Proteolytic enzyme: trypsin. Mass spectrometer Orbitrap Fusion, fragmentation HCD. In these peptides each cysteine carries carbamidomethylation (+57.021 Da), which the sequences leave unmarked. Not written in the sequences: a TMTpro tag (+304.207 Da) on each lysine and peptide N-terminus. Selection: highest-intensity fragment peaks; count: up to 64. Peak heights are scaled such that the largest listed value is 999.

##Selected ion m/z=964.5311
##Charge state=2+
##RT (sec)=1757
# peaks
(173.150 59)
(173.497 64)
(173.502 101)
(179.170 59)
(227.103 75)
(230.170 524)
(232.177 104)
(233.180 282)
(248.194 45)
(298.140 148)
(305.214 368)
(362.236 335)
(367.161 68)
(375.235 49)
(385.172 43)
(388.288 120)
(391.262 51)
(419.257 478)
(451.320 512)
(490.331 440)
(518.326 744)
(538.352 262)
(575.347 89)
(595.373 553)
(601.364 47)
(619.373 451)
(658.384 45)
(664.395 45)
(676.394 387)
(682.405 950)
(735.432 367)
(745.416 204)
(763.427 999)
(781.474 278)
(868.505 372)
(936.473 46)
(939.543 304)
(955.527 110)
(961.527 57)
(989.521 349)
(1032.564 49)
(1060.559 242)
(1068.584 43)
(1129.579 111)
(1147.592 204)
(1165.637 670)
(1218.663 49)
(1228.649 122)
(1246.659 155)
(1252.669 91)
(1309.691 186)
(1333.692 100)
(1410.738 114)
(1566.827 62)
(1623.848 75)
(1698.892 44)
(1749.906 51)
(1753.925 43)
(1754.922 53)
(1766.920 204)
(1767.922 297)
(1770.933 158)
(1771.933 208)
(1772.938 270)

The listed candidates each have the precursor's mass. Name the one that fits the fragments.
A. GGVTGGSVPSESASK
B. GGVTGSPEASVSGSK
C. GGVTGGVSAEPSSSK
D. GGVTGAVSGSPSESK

B, sequence GGVTGSPEASVSGSK.

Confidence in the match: 99%
Explained peaks: b6 at 763.427; y4 at 682.405; b3 at 518.326; y9 at 1165.637; y3 at 595.373; y1 at 451.320; b2 at 419.257; b4 at 619.373; a3 at 490.331; b5 at 676.394; y6 at 868.505; cleaved tag at 305.214; a6 at 735.432; b8 at 989.521; b1 at 362.236; y7 at 939.543; y5 at 781.474; y2 at 538.352; b9 at 1060.559; b10 at 1147.592; b6-18 at 745.416; y11 at 1309.691; b11 at 1246.659; internal PEA at 298.140; b11-18 at 1228.649; y12 at 1410.738; b10-18 at 1129.579; prec-18^2 at 955.527; b12 at 1333.692; y10 at 1252.669; internal PE at 227.103; y14 at 1566.827; a8 at 961.527; a2 at 391.262; a11 at 1218.663; a9 at 1032.564; b4-18 at 601.364; y4-18 at 664.395; b5-18 at 658.384; y8 at 1068.584; internal SPEA at 385.172